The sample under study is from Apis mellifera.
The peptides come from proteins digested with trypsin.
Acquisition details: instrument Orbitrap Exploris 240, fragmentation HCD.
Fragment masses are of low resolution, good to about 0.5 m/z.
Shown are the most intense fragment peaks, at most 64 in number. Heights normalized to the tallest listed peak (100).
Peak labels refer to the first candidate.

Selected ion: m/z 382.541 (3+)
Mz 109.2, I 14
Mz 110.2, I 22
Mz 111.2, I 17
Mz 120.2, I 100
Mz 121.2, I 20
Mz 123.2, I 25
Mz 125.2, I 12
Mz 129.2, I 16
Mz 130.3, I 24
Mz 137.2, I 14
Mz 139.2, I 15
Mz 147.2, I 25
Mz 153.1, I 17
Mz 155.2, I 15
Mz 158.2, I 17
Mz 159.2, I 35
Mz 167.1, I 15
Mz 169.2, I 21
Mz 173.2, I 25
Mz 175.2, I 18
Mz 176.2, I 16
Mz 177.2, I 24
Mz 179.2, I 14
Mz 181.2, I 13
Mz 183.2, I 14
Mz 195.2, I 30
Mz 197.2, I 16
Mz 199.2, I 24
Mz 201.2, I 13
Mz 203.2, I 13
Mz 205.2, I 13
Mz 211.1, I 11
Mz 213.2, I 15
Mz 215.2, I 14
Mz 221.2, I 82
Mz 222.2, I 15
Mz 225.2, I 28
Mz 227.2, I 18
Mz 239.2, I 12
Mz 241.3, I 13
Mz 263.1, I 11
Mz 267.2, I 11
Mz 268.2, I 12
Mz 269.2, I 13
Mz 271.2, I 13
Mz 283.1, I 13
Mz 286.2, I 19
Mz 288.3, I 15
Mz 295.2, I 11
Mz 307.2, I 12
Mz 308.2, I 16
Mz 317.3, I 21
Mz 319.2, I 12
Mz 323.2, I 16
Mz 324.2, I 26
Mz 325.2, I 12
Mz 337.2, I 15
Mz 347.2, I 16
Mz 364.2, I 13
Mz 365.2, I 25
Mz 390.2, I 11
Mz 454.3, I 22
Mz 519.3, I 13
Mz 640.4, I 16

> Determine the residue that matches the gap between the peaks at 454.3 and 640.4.
The separation is 186.1, consistent with tryptophan (W) at residue mass 186.1.

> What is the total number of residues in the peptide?
It has 10 residues.

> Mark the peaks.
y1+ +K	147.2
y3+ +GI	317.3
y4+ +H	454.3
y5+ +W	640.4
a2+	221.2
H immonium	110.2
F immonium	120.2
W immonium	159.2

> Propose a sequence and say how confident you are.
TFGSIWHGIK
Confidence: 0.90